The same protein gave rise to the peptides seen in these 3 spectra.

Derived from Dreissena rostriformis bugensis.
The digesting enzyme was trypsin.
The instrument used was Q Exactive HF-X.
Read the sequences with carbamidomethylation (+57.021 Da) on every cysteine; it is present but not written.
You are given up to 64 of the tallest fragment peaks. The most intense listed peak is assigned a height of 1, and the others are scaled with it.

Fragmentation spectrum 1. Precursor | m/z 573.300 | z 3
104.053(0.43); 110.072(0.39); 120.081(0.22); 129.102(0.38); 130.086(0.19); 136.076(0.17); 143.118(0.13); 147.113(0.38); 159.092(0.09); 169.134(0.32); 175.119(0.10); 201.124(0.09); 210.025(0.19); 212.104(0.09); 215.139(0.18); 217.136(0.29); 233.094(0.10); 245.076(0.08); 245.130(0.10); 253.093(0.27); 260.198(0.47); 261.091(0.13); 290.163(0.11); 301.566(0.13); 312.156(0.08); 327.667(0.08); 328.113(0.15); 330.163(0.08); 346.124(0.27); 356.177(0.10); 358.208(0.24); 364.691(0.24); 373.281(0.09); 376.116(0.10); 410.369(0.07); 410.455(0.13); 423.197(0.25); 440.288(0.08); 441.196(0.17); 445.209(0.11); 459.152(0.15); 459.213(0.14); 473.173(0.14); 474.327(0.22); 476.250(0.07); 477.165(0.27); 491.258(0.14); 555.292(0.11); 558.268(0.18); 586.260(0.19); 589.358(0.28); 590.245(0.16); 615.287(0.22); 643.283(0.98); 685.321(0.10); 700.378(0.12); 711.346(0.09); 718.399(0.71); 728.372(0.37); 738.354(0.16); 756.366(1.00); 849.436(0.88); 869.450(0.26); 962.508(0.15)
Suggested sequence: GIHDYGILMEDTIIK (prob. 0.99)
Fragment ions:
147.113: y1
260.198: y2
373.281: y3
474.327: y4
589.358: y5
718.399: y6
849.436: y7
962.508: y8
423.197: b4
212.104: b4²⁺
586.260: b5
643.283: b6
756.366: b7
869.450: b8
129.102: y1-H2O
130.086: y1-NH3
700.378: y6-H2O
290.163: b3-H2O
738.354: b7-H2O
143.118: a2
558.268: a5
615.287: a6
728.372: a7
215.139: int TI
217.136: int LM-CO
233.094: int ME-CO
245.076: int ED
245.130: int LM
253.093: int HD
261.091: int ME
312.156: int DTI-H2O
328.113: int EDT-H2O
330.163: int DTI
346.124: int EDT
376.116: int MED
477.165: int MEDT
104.053: immonium M
110.072: immonium H
136.076: immonium Y

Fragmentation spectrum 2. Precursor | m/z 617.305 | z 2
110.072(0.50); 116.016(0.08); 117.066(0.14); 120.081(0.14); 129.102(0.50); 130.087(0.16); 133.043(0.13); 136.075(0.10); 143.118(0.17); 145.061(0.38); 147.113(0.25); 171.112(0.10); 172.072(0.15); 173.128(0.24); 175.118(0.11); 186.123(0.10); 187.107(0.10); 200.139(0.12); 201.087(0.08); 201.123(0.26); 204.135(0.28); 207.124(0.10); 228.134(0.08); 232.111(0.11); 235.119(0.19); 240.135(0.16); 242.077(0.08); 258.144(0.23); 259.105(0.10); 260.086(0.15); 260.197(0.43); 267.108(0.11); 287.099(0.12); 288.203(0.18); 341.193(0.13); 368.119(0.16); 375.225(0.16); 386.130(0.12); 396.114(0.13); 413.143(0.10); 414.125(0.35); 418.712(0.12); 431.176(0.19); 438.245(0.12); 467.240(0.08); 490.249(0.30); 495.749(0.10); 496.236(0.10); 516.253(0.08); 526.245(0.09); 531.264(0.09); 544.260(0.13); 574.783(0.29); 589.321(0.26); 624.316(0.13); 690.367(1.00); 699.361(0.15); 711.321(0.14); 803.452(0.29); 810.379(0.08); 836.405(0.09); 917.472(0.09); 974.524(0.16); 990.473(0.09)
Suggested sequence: SGDGNITVDDLK (prob. 0.99)
Fragment ions:
147.113: y1
260.197: y2
375.225: y3
490.249: y4
589.321: y5
690.367: y6
803.452: y7
974.524: y9
145.061: b2
260.086: b3
129.102: y1-H2O
130.087: y1-NH3
242.077: b3-H2O
413.143: b5-H2O
414.125: b5-NH3
117.066: a2
287.099: int DGN
431.176: int TVDD

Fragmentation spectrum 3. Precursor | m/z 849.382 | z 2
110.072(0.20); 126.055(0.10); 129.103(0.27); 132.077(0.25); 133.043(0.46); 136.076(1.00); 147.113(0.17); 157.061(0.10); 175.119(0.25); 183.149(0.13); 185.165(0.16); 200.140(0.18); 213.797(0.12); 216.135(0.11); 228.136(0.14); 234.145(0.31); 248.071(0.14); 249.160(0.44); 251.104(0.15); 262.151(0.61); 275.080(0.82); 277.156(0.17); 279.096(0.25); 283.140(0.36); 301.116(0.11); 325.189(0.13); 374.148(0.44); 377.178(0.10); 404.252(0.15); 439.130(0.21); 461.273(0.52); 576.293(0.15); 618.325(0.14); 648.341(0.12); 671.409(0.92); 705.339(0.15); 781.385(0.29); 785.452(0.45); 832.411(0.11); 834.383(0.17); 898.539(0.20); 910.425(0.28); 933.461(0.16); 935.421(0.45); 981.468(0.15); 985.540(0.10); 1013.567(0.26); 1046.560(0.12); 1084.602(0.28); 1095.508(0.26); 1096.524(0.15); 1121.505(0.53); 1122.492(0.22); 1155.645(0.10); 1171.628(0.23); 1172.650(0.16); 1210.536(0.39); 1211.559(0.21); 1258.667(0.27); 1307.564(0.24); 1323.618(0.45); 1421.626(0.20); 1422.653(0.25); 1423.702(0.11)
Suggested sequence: YLNGEWTEEQCLR (prob. 0.99)
Fragment ions:
175.119: y1
576.293: y4
705.339: y5
834.383: y6
935.421: y7
1121.505: y8
1307.564: y10
1421.626: y11
277.156: b2
1122.492: b9
249.160: a2
301.116: int NGE
133.043: immonium C(cam)
136.076: immonium Y

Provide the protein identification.
EF-hand domain-containing protein (DPMN_091653, A0A9D4R067, Dreissena polymorpha).

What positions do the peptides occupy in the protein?
GIHDYGILMEDTIIK (67-81), SGDGNITVDDLK (126-137), YLNGEWTEEQCLR (148-160).

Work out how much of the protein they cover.
Sequence coverage is 19% (40 of 207 residues).